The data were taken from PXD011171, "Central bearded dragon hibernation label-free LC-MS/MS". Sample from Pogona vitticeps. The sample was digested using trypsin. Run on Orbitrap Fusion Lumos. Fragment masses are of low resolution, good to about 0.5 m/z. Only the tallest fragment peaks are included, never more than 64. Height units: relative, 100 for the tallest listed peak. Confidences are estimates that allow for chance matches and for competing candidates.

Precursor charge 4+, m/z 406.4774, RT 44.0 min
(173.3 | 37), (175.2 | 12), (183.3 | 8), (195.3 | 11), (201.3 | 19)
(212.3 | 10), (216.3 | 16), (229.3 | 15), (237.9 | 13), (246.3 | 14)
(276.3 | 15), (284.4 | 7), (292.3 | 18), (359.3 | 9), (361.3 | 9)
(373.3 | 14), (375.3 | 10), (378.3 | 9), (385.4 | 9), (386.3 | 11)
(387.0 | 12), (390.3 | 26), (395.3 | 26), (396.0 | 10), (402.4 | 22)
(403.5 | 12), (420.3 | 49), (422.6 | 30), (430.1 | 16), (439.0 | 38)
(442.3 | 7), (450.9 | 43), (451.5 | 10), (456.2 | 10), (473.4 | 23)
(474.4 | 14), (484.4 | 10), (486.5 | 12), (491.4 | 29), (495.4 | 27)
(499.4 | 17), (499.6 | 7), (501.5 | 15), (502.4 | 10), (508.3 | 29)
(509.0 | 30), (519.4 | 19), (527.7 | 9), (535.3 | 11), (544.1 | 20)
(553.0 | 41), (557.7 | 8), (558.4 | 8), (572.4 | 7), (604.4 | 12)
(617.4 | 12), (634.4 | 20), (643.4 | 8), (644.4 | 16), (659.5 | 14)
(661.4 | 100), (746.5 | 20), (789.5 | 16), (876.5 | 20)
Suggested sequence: KYQVDLSKGLTNTR (confidence 99%)
PTMs: none
Formula: C70H119N21O23
Precursor error: +1.1 ppm
Cleavages seen: 12 of 13
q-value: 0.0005
Protein match: Sodium/potassium-transporting ATPase subunit alpha (LOC110081459, A0ABM5F4D5)
Location: 59-72
Taxon: Pogona vitticeps
Stretches of unproven order: K1-Y2
Fragment matches:
175.2  y1
276.3  y2
390.3  y3
491.4  y4
604.4  y5
661.4  y6
789.5  y7
395.3  y7^2+
876.5  y8
439.0  y8^2+
495.4  y9^2+
553.0  y10^2+
292.3  b2
420.3  b3
519.4  b4
634.4  b5
373.3  y3-NH3
644.4  y6-NH3
501.5  b9-H2O^2+ or b4-H2O
617.4  b5-NH3 or b11^2+